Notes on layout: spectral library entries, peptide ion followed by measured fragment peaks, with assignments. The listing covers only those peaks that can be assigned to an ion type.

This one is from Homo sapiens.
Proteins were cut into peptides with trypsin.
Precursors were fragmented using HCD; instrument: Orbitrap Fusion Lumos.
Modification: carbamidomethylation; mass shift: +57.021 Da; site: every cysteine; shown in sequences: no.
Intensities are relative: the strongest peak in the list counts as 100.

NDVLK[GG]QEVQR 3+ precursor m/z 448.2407
175.12 38 y1+
187.11 10 int DV-CO
202.08 16 a2+
215.10 14 int DV
230.08 48 b2+
286.15 14 y2-NH3+
303.18 49 y2+
329.14 32 b3+
402.25 61 y3+
451.25 39 y6++
507.79 24 y7++
531.29 76 y4+
641.33 12 y5-H2O+
642.33 26 y5-NH3+
659.35 100 y5+
901.49 30 y6+
Match confidence: 99%